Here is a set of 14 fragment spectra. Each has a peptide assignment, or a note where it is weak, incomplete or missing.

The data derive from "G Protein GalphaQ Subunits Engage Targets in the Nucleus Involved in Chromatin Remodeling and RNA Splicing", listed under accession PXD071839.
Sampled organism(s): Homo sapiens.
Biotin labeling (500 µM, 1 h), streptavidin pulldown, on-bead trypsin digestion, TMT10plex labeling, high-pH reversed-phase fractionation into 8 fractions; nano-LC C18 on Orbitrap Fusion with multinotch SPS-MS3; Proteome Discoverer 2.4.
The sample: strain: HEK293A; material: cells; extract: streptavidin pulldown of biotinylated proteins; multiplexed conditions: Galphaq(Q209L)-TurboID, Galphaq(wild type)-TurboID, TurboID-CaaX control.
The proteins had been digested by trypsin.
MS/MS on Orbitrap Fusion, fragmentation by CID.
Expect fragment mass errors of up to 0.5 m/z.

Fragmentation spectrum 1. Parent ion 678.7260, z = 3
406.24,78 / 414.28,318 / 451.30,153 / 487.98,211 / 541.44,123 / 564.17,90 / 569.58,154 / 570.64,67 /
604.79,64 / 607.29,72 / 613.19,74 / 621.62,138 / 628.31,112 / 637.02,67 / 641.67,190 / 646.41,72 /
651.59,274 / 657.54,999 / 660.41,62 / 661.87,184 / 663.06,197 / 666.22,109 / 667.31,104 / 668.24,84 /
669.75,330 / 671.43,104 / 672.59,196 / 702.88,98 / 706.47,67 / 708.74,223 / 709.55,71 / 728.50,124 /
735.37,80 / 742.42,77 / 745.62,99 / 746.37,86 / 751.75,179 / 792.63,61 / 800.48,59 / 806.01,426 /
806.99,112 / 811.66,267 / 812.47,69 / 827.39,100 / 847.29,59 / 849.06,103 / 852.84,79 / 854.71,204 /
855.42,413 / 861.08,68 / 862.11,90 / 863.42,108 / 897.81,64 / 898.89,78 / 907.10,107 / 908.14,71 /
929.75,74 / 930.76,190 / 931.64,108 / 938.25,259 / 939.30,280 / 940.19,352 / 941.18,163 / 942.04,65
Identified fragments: no ion series assigned
Best candidate: unassigned

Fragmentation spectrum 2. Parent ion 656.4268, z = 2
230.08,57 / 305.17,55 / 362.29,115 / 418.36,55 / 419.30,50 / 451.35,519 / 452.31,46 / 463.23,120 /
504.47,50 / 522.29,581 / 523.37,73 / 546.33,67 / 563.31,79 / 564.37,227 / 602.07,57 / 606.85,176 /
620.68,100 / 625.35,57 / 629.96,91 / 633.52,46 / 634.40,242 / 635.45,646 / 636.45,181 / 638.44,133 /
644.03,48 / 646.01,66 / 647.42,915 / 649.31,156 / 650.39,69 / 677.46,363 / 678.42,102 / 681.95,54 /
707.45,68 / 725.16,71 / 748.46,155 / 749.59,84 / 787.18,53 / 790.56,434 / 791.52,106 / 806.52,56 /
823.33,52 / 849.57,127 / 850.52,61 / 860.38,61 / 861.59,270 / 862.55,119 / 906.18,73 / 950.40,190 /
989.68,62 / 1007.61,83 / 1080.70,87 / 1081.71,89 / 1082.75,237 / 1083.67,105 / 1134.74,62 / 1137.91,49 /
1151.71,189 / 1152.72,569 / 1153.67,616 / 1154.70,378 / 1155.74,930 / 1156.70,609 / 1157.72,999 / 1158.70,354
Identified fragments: y1 +K(tmtpro) = 451.35, y2 +A = 522.29, y3 +L = 635.45, y4 +I = 748.46, y5 +T = 849.57, b1 +(tmtpro)-G = 362.29, b2 +T = 463.23, b3 +T = 564.37, b4 +I = 677.46, b5 +L = 790.56, b6 +A = 861.59, b3-H2O = 546.33, precursor-H2O^2+ = 647.42, y1 iso1 = 452.31, y2 iso1 = 523.37, y3 iso1 = 636.45, b4 iso1 = 678.42, y4 iso1 = 749.59, b5 iso1 = 791.52, y5 iso1 = 850.52, b6 iso1 = 862.55
Best candidate: (tmtpro)-GTTILAK(tmtpro) - strong, 85% / (tmtpro)-GTTIIAK(tmtpro) - very weak, 5%
Monoisotopic mass: 1310.8419 Da
Cleavages seen: 6 of 6
Order not fixed by the main ion series: none

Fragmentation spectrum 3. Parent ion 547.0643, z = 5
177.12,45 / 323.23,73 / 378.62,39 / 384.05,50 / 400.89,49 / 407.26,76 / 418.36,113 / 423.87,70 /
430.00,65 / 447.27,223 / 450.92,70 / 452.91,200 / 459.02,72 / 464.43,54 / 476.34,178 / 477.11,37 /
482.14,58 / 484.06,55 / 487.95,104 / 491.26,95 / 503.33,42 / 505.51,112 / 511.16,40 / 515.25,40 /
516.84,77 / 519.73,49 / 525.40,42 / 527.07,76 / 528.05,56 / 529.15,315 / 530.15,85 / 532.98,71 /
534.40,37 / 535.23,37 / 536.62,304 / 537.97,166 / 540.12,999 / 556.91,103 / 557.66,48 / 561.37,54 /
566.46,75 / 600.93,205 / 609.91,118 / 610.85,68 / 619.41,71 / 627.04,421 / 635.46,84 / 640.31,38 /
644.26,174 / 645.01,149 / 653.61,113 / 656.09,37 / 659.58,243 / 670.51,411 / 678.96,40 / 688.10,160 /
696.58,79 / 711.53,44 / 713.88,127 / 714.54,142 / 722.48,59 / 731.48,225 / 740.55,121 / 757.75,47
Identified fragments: no ion series assigned
Best candidate: unknown

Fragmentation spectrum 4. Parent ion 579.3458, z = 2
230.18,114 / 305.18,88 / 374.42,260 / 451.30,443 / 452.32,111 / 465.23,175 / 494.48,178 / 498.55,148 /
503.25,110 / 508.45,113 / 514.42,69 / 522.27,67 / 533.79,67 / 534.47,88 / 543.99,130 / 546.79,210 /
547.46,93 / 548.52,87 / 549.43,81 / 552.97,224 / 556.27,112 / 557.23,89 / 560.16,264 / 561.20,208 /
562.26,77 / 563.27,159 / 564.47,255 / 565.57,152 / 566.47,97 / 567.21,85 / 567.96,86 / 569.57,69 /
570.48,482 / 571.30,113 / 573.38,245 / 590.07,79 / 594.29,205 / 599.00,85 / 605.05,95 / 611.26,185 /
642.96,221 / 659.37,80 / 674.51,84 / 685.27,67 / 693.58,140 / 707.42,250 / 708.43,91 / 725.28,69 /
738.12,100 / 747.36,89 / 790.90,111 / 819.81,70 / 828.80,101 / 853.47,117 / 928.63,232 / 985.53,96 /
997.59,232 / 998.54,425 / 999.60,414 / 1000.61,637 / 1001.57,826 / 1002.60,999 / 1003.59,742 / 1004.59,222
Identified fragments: no ion series assigned
Best candidate: unknown

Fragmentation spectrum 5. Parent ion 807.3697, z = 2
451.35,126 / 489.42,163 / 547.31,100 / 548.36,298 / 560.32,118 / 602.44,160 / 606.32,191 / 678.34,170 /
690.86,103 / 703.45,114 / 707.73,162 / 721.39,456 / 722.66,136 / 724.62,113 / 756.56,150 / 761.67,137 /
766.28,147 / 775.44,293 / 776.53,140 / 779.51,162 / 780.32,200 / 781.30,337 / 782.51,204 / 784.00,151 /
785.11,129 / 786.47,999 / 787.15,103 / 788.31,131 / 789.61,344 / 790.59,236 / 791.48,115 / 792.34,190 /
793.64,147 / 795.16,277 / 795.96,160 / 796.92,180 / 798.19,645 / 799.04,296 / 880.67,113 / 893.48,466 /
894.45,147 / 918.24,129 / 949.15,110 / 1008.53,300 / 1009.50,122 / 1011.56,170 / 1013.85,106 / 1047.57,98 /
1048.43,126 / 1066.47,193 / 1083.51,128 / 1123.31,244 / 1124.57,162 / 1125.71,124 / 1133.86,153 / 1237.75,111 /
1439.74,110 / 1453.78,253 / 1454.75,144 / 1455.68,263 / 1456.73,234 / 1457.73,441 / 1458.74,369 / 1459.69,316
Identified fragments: y6 = 792.34, y7 +T = 893.48, y8 +D = 1008.53, b2 +(tmtpro)-WD = 606.32, b3 +D = 721.39, b6 +TTC(cam) = 1083.51, b9 +PVC(cam) = 1439.74, b3-H2O = 703.45, precursor-H2O^2+ = 798.19, y7 iso1 = 894.45, y8 iso1 = 1009.50
Best candidate: (tmtpro)-WDDTTC(cam)PVC(cam)R - strong, 95%
Monoisotopic mass: 1612.7299 Da
Cleavages seen: 5 of 9
Organism: Homo sapiens
Order not fixed by the main ion series: W1-D2, T5-C6, P7-C9

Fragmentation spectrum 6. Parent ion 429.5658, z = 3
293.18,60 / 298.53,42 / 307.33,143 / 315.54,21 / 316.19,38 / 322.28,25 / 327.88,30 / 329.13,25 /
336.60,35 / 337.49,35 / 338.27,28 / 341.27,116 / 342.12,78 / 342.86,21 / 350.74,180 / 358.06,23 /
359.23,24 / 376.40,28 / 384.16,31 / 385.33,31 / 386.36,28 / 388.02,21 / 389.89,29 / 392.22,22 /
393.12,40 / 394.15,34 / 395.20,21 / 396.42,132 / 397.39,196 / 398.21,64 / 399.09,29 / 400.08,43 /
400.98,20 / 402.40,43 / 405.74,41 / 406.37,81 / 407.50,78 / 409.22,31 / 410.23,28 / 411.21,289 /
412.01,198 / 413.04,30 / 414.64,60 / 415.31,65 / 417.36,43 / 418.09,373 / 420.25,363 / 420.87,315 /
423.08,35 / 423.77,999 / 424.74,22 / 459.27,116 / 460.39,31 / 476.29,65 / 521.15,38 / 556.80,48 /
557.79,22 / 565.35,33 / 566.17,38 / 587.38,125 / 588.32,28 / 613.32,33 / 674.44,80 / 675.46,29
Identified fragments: y5 = 459.27, y6 +Q = 587.38, y7 +S = 674.44, y8^2+ +H = 406.37, b2 +(tmtpro)-GN = 476.29, b3 +H = 613.32, b3^2+ = 307.33, b4^2+ +S = 350.74, y8-H2O^2+ = 397.39, precursor-H2O^3+ = 423.77, y5 iso1 = 460.39, y6 iso1 = 588.32, y7 iso1 = 675.46
Best candidate: (tmtpro)-GNHSQGGVAR - moderate, 75%

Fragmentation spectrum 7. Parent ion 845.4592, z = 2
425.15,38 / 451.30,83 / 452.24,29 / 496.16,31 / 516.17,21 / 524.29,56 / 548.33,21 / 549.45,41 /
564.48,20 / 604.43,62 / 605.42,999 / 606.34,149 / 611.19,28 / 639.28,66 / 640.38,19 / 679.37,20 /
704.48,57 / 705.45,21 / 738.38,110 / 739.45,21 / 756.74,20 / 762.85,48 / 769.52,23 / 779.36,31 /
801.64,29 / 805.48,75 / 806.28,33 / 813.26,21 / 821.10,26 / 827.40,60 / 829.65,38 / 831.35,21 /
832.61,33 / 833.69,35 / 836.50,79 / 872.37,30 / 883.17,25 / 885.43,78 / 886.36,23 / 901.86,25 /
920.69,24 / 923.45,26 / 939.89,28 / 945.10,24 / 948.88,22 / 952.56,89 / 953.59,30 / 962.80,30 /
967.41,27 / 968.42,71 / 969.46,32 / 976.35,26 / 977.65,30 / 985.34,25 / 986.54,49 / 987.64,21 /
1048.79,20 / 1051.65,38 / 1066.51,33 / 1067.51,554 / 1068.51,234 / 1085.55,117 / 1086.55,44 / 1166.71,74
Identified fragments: no ion series assigned
Best candidate: no reliable match

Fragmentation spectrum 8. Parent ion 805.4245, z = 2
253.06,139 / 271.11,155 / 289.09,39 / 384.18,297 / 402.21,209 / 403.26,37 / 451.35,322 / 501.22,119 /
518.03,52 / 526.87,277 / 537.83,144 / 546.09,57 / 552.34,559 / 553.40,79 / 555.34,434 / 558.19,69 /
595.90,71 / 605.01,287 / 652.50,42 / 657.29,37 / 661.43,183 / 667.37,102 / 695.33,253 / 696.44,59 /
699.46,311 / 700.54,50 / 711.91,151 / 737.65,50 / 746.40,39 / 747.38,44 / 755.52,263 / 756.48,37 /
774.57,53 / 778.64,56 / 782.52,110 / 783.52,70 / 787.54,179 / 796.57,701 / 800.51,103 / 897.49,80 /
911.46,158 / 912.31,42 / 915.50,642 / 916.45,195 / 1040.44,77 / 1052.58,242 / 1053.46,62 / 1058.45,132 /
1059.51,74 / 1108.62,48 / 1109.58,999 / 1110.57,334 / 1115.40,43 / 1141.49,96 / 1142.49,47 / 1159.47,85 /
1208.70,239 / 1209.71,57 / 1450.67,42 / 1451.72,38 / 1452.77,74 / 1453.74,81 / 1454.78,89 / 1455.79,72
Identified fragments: no ion series assigned
Best candidate: no reliable match

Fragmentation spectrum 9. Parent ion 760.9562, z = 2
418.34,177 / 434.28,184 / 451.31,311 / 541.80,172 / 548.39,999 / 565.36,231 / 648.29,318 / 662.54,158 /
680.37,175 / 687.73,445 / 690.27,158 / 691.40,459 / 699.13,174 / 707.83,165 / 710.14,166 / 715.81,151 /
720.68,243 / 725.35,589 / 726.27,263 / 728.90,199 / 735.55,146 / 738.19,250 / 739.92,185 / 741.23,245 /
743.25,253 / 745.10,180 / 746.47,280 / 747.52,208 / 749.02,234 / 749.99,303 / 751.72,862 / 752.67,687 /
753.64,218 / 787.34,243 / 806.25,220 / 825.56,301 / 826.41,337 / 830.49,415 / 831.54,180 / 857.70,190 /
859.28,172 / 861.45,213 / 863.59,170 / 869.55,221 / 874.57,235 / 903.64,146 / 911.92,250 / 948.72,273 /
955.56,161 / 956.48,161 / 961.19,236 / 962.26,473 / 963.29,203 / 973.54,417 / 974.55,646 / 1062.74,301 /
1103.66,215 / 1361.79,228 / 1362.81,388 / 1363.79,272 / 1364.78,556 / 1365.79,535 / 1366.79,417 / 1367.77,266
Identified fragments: y1 +K(tmtpro) = 451.31, y2 +P = 548.39, y3 +N = 662.54, y5 +PA = 830.49, y7 +C(cam)L = 1103.66, b1 +(tmtpro)-L = 418.34, b3 +C(cam)L = 691.40, b6 +PAN = 973.54, y1-NH3 = 434.28, b6-H2O = 955.56, b6-NH3 = 956.48, precursor-H2O^2+ = 751.72, y5 iso1 = 831.54
Best candidate: (tmtpro)-LC(cam)LPANPK(tmtpro) - weak, 60%

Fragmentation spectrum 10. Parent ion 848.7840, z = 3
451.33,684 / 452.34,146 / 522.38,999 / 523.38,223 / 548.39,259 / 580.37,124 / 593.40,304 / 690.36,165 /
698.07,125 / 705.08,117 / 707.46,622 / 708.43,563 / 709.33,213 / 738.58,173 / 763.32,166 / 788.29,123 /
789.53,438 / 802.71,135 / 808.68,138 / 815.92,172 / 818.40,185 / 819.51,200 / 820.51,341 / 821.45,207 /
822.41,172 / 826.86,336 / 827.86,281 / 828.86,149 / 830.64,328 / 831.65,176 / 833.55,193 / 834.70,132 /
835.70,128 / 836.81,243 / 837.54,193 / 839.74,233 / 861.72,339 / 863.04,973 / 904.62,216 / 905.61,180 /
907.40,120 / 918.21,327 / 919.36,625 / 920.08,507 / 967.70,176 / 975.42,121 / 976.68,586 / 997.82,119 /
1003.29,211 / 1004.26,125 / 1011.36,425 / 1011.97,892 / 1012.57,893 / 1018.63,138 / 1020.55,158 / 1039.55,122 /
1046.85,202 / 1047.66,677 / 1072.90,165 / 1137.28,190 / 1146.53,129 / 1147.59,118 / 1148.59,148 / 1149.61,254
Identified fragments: no ion series assigned
Best candidate: unidentified

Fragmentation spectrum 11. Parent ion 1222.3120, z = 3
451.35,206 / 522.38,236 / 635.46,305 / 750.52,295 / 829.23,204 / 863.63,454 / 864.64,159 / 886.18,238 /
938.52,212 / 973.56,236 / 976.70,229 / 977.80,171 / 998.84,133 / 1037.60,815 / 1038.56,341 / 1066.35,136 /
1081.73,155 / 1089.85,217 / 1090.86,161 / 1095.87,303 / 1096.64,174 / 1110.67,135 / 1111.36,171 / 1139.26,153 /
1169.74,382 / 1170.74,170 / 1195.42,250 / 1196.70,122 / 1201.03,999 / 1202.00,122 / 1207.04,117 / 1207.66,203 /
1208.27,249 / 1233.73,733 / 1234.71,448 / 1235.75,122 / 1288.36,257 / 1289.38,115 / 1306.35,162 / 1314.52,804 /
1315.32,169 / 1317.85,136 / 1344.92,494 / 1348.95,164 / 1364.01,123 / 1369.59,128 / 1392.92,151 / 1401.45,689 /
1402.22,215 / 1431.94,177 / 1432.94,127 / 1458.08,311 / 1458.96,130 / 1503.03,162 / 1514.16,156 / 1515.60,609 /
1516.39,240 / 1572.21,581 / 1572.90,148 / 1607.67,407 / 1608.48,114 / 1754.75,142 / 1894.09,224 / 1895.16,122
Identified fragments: no ion series assigned
Best candidate: none found

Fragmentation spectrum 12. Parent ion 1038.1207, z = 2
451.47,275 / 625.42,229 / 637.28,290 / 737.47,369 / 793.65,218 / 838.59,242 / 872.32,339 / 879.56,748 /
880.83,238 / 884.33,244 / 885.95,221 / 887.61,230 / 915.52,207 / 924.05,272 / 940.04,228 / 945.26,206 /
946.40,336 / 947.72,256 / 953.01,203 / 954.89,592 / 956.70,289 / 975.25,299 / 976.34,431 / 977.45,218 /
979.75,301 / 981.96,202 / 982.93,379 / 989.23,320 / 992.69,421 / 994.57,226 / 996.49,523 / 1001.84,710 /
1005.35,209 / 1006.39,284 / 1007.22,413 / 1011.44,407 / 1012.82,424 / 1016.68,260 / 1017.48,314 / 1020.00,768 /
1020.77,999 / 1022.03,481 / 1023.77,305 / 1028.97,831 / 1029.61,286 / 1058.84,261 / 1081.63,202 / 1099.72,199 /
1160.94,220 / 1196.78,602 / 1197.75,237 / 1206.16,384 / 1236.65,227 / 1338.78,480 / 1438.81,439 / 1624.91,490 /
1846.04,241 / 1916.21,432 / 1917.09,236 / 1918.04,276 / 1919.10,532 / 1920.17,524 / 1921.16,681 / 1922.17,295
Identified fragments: y1 +K(tmtpro) = 451.47, y3 +GE = 637.28, y5 +LE = 879.56, y6 +D = 994.57, y7 +S = 1081.63, y10 +GLS = 1338.78, b1 +(tmtpro)-K(tmtpro) = 737.47, b6 = 1196.78, b8 +LE = 1438.81, b10 +GE = 1624.91, precursor-H2O^2+ = 1028.97, b6 iso1 = 1197.75
Best candidate: (tmtpro)-K(tmtpro)GLSSDLEGEK(tmtpro) - weak, 60%

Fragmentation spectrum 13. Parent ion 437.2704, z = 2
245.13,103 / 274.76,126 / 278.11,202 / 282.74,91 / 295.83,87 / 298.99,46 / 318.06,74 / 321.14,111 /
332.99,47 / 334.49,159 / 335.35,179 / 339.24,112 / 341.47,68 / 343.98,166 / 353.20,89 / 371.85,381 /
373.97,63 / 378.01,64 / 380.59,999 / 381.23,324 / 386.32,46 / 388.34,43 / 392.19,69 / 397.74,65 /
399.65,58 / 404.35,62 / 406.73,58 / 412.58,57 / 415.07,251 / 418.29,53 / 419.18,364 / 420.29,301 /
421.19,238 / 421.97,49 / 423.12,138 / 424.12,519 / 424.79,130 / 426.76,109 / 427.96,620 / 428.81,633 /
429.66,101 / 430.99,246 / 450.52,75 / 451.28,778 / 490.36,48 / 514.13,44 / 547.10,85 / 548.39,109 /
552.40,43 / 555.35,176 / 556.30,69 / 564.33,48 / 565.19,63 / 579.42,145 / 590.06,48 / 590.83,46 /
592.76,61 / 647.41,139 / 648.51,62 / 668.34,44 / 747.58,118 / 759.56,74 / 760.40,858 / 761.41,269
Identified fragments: no ion series assigned
Best candidate: unidentified

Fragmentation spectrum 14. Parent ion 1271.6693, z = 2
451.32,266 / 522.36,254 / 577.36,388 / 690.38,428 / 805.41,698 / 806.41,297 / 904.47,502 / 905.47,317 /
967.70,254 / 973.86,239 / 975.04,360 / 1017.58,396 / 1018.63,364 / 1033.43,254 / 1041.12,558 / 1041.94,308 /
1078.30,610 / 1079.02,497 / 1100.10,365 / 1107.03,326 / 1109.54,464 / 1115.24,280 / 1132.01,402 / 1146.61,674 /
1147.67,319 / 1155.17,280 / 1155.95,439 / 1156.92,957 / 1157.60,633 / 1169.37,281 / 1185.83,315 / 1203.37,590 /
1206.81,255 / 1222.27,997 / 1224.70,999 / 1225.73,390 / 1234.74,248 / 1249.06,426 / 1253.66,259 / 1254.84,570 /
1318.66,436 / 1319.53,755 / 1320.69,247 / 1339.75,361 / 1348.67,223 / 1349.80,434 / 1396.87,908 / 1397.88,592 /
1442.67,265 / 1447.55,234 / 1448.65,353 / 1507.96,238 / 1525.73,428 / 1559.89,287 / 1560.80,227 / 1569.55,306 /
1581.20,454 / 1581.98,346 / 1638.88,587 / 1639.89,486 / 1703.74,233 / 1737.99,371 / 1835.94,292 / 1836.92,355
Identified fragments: no ion series assigned
Best candidate: unidentified